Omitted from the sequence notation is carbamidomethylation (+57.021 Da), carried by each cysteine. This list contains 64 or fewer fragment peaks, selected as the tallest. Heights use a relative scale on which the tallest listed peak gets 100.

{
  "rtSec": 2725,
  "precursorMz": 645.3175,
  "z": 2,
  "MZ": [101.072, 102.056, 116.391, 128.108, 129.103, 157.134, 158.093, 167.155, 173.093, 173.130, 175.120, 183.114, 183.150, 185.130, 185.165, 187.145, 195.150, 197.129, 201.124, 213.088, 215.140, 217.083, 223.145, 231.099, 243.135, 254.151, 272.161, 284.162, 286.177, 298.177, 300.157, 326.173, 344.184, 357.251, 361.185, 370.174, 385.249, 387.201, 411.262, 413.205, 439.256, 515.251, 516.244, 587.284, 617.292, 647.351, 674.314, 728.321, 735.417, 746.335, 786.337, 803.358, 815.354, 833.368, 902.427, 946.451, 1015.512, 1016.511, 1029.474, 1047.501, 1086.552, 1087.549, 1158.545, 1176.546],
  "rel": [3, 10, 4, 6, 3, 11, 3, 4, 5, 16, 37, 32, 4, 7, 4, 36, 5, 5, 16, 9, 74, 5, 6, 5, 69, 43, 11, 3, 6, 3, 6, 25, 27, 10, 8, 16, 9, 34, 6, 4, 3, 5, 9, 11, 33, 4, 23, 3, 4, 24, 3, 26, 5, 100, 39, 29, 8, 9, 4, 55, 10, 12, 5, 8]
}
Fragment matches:
imm(E)	102.056
y1-NH3	158.093
y1	175.120
int PD	213.088
a2	215.140
int SE	217.083
int ET	231.099
b2	243.135
b3-H2O	326.173
b3	344.184
y3-NH3	370.174
y3	387.201
b4-H2O	439.256
y9-H2O++	515.251
y4	516.244
y5	617.292
y6-H2O	728.321
y6	746.335
y7-H2O	815.354
y7	833.368
y8	946.451
y9	1047.501
y10	1176.546
Sequence: LETLSETEPDR (prob. 0.99)
Elemental formula: C53H88N14O23
Error: +4.5 ppm
Explained intensity: 58%
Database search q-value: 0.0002
Source protein: Fumarate reductase (OSM2, Q5AKX2)
Species: Candida albicans
Measured neutral mass: 1288.620 Da
Order taken from the database: P9-D10
Likely also present: VTAIVESPEGER, 2+, precursor 643.84. Ions: b2 201.124, b3 272.161, y3 361.185, b4 385.249, y5 587.284, y6 674.314, y7 803.358, y8 902.427, y9 1015.512, y10 1086.552

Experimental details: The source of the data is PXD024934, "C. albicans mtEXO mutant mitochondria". Biological source: Candida albicans. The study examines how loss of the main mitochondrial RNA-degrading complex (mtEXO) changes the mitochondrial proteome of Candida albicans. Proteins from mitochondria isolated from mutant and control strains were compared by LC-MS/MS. The sample: material: isolated mitochondria; extract: FASP trypsin digest. The proteins had been digested by trypsin. Instrument and fragmentation method: LTQ Orbitrap Elite, HCD.